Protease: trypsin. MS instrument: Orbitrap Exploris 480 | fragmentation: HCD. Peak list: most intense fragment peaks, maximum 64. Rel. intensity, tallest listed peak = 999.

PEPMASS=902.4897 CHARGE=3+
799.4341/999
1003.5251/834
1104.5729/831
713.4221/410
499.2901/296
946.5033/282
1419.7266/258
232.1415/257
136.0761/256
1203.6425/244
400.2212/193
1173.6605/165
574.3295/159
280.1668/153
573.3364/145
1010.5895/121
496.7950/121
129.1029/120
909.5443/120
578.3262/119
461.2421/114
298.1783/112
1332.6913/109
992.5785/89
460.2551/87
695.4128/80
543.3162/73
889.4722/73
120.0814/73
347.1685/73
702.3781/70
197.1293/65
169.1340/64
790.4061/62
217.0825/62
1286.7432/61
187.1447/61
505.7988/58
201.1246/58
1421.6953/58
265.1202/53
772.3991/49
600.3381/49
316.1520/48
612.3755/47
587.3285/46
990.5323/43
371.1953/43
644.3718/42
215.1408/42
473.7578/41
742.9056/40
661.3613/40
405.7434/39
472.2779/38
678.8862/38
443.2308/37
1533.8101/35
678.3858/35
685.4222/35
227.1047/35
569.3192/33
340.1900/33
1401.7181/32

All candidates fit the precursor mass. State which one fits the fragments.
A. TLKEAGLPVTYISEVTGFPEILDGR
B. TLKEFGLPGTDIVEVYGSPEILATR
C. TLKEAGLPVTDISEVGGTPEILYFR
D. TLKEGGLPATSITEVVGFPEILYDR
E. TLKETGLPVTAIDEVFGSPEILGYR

A
Series b and y, matched ions: 26 for A, 2 for B, 9 for C, 4 for D and 2 for E.

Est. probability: 0.99
Peak annotations: immonium F 120.0814, immonium Y 136.0761, a2 187.1447, b2-H2O 197.1293, internal VT 201.1246, b2 215.1408, internal SE 217.0825, internal PE 227.1047, y2 232.1415, internal TY 265.1202, internal PVT-H2O 280.1668, internal PVT 298.1783, internal SEV 316.1520, internal PEI 340.1900, y3 347.1685, internal EAGL 371.1953, y7++ 400.2212, b8++ 405.7434, y4-NH3 443.2308, y4 460.2551, internal PVTY 461.2421, b4 472.2779, y8++ 473.7578, b10-H2O++ 496.7950, b10++ 505.7988, b5 543.3162, y5 573.3364, internal PVTYI 574.3295, b11-H2O++ 578.3262, b11++ 587.3285, b6 600.3381, internal PVTYIS 661.3613, b13-H2O++ 678.3858, b13-H2O++ M+1 678.8862, b7-H2O 695.4128, y6 702.3781, b7 713.4221, b14-H2O++ 742.9056, y7 799.4341, b9 909.5443, y8 946.5033, b10-H2O 992.5785, y9 1003.5251, b10 1010.5895, y10 1104.5729, b11 1173.6605, y11 1203.6425, b12 1286.7432, y12 1332.6913, y13-H2O 1401.7181, y13 1419.7266